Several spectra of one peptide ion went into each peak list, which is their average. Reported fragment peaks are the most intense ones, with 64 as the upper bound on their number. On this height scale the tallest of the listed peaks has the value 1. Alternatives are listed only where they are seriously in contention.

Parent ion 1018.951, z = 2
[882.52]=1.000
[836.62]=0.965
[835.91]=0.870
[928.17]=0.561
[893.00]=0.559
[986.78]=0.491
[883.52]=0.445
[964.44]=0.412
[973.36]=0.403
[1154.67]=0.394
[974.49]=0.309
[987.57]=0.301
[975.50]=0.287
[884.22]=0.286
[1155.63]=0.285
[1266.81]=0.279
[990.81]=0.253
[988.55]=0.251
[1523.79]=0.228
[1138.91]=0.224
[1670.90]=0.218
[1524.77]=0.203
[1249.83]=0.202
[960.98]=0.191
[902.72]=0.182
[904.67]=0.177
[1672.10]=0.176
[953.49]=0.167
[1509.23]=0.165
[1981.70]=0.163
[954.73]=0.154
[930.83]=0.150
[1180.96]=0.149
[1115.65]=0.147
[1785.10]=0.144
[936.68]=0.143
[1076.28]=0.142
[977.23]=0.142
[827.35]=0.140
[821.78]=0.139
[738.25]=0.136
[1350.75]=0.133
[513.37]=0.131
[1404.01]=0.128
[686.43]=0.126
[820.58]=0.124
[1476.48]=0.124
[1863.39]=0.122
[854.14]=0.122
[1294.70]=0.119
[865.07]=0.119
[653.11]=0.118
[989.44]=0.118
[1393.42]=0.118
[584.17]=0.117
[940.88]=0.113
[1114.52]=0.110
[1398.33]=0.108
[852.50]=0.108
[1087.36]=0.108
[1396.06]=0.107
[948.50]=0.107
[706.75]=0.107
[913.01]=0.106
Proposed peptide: C[Pyro-carbamidomethyl]YHIEPVPGEETQ[Deamidated]FIAY
Assignment confidence: 99%
PTMs: cyclised carbamidomethylation on C1 and deamidation on Q13 | Theoretical neutral mass: 2035.8873 Da | Residues whose order the peaks leave open: C1-E5, P6-V7, P8-E11, T12-Q13, A16-Y17
Fragment assignments:
y4 513.37
b5 686.43
b7 +PV 882.52
b11 1294.70
b14++ +TQ[Deamidated]F 836.62
b15 +I 1785.10
b15++ 893.00
b7 isotope 883.52

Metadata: Species of origin: Arabidopsis thaliana. Spectra were acquired by CID fragmentation. MS2 resolution: low (0.5 m/z tolerance).